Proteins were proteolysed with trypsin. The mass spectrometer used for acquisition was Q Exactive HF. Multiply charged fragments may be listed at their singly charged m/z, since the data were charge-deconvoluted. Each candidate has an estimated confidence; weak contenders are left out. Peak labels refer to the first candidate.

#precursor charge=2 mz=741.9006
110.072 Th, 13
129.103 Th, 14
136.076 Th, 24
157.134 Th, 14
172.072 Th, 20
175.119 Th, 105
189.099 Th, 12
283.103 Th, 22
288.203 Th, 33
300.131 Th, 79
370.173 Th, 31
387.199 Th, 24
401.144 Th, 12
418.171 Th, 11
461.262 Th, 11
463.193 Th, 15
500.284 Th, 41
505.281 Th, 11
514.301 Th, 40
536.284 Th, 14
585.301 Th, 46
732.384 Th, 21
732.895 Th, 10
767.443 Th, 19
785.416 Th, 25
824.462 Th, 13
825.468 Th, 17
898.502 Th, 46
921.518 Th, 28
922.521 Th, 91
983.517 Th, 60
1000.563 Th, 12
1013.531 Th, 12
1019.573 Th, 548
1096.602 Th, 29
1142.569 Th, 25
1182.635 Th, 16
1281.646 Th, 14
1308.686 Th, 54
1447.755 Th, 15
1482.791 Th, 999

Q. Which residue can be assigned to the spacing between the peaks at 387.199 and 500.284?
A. The gap amounts to 113.085; the matching residue is leucine or isoleucine (L/I) at residue mass 113.084.

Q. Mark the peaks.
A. 157.134 = a2; 175.119 = y1; 370.173 = y3-NH3; 387.199 = y3; 500.284 = y4; 585.301 = b5; 732.895 = precursor-H2O++; 785.416 = y7; 898.502 = y8; 983.517 = b9; 1013.531 = y9; 1096.602 = b10; 1142.569 = y10; 1281.646 = y11-NH3; 1308.686 = b12; 1482.791 = precursor

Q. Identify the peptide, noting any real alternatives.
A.
1. ALREDLGVEIPDR [0.99]

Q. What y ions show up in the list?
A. y1, y3, y4, y7, y8, y9 and y10.